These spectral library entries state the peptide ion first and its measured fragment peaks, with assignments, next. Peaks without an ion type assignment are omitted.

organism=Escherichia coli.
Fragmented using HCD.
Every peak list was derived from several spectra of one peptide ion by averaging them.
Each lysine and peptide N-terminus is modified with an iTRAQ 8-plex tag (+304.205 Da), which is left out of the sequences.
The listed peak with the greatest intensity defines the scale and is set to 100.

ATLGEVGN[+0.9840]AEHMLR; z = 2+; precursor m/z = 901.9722
    110.072 -> I=28 (imm(H))
    157.098 -> I=5 (int. VG)
    175.120 -> I=37 (y1)
    269.108 -> I=5 (int. HM)
    288.205 -> I=6 (y2)
    305.211 -> I=22 (cleaved tag)
    338.148 -> I=5 (int. AEH)
    348.254 -> I=10 (a1)
    376.249 -> I=91 (b1)
    419.246 -> I=6 (y3)
    459.285 -> I=18 (b2-H2O)
    469.189 -> I=5 (int. AEHM)
    477.297 -> I=28 (b2)
    539.281 -> I=5 (y4-NH3)
    556.306 -> I=33 (y4)
    572.372 -> I=7 (b3-H2O)
    590.382 -> I=14 (b3)
    647.404 -> I=7 (b4)
    692.857 -> I=6 (b11²⁺)
    756.387 -> I=100 (y6)
    776.449 -> I=18 (b5)
    871.414 -> I=10 (y7)
    875.517 -> I=8 (b6)
    892.968 -> I=8 (p-H2O²⁺)
    893.471 -> I=9 (p-NH3²⁺)
    928.435 -> I=16 (y8)
    1027.504 -> I=12 (y9)
    1047.561 -> I=14 (b8)
    1156.545 -> I=6 (y10)
    1213.569 -> I=26 (y11)
    1247.639 -> I=7 (b10)
    1326.649 -> I=17 (y12)
    1427.704 -> I=32 (y13)
Assignment confidence: 99%